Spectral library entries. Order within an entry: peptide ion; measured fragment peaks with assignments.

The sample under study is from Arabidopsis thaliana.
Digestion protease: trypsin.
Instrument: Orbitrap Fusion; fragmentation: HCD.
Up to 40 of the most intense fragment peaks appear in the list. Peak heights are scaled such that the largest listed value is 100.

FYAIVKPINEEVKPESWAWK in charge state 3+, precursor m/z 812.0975
120.08 38 imm. F
129.10 75 y1-18
130.09 11 y1-17
136.08 38 imm. Y
147.11 17 y1
159.09 27 imm. W
181.62 16
181.64 12
185.13 10 int. AI
228.17 28 int. VK
283.14 100 a2
311.14 63 b2
316.17 10 y2-17
333.19 27 y2
348.19 11 int. YAI
382.18 88 b3
404.23 14 y3
467.27 18 a4
481.25 11
495.26 18 b4
583.28 14 int. PINEE
677.34 10 y5
682.34 11 int. PINEEV
699.34 9
708.72 11 y18^3
810.44 16
856.94 47 y14^2
857.44 81 y14^2+i
903.44 84 y7
920.99 35 y15^2
921.49 48 y15^2+i
970.52 25 y16^2
971.02 36 y16^2+i
1031.53 23 y8
1062.58 15 y18^2
1063.08 42
1130.60 9 y9
1403.75 12 b12
1712.88 13 y14
1713.87 21 y14+i
ID confidence: very high, 99%

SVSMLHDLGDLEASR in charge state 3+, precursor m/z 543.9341
97.87 6
98.29 7
99.96 7
99.99 6
101.12 6
110.07 20 imm. H
117.81 8
159.11 100 a2
159.70 9
165.47 11
181.63 56
187.11 15 b2
192.42 12
202.08 13
251.15 12
284.61 10
340.59 10
462.23 17 y4
503.32 13
519.25 19
556.77 40 y10^2
575.32 12 y5
719.36 19
722.35 49 y13^2
722.85 24
747.36 32 y7
860.44 19 y8
975.48 46 y9
1083.03 14
1113.55 15
ID confidence: very high, 99%

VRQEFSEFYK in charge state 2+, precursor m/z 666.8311
120.08 42 imm. F
129.10 30 y1-18
130.09 24 y1-17
136.08 68 imm. Y
147.11 42 y1
159.09 10
169.13 8
173.09 6
173.13 8
181.62 12
181.64 11
239.15 11 b2-17
256.18 8 b2
283.14 10
310.18 41 y2
457.24 11 y3
513.28 11 b4
534.29 7
657.83 16 p-18^2
660.34 12 b5
709.40 9
710.39 8
747.37 9 b6
808.47 8
809.46 8
848.43 21
858.40 7
876.42 100 b7
879.40 18
917.49 8
918.50 9
922.52 19
923.51 20
995.49 38 a8
1023.49 61 b8
1047.54 9
1075.53 7
1158.56 42 a9
1172.12 7
1186.54 26 b9
ID confidence: very high, 99%

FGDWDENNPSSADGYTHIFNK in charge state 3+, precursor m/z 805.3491
110.07 25 imm. H
120.08 100 imm. F
129.10 22 y1-18
136.08 31 imm. Y
147.11 12 y1
156.08 14
159.09 66 imm. W
167.08 14
181.62 19
181.64 15
205.10 18 b2
261.16 28 y2
274.12 16
292.13 12 a3
302.11 12 b3-18
320.12 54 b3
408.23 30 y3
458.19 13 int. PSSAD
478.21 24
521.31 22 y4
586.34 12
613.31 13
658.37 12 y5
718.85 41 y13^2
755.90 16
811.41 24
961.34 21 b8-17
978.34 12 b8
979.51 32 y8
980.50 27
1015.45 18
1029.45 14
1094.53 32 y9
1165.56 20 y10
1225.60 14
1252.60 24 y11
1257.64 13
1339.63 15 y12
1340.65 22
1436.68 30 y13
ID confidence: very high, 99%